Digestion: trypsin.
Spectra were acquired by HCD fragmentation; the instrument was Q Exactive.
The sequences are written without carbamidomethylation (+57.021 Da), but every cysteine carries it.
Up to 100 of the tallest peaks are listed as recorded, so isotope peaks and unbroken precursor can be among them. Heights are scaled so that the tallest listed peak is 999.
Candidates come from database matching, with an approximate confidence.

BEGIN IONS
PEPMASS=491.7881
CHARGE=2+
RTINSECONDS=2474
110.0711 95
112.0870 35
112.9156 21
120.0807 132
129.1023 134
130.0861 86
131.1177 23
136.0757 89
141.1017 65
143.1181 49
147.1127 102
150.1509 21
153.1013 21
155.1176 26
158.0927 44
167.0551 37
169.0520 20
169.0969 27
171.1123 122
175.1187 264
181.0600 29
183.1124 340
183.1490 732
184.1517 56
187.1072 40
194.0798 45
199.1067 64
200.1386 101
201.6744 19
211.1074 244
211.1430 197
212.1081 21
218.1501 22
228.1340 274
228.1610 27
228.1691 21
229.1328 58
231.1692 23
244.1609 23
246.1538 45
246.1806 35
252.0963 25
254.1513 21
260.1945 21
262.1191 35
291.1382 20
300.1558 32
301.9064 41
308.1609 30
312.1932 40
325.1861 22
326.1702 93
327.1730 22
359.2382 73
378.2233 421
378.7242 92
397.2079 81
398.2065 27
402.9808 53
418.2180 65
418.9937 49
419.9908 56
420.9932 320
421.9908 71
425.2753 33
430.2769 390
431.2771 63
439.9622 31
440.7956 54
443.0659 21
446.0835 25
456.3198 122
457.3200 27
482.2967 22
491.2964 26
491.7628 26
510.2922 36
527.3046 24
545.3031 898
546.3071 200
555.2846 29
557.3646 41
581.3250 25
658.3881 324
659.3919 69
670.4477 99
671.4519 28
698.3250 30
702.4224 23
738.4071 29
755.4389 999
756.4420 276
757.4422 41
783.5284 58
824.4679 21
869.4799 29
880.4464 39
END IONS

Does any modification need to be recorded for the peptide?
None.

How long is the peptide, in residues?
The peptide has 9 residues.

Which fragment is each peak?
mz,ion
175.1187,y1 +R
246.1538,y2 +A
359.2382,y3 +L
430.2769,y4 +A
545.3031,y5 +D
658.3881,y6 +I
755.4389,y7 +P
378.2233,y7(2+)
869.4799,y8 +N
228.1340,b2 +LN
325.1861,b3 +P
158.0927,y1-17
738.4071,y7-17
211.1074,b2-17
308.1609,b3-17
200.1386,a2
183.1490,int(PI-28)
211.1430,int(PI)
300.1558,int(IDA)
326.1702,int(PID)
397.2079,int(PIDA)
510.2922,int(PIDAL)
581.3250,int(PIDALA)
112.0870,imm R-17
184.1517,int(PI-28) isotope
212.1081,b2-17 isotope
327.1730,int(PID) isotope
378.7242,y7(2+) isotope
431.2771,y4 isotope
546.3071,y5 isotope
659.3919,y6 isotope
756.4420,y7 isotope
757.4422,y7 2nd isotope

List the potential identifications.
LNPIDALAR
Confidence: 0.99
Close rivals: none close

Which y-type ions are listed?
y1, y2, y3, y4, y5, y6, y7 and y8.

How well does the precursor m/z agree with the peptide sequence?
Since the calculated m/z is 491.7876, the error works out to +0.9 ppm.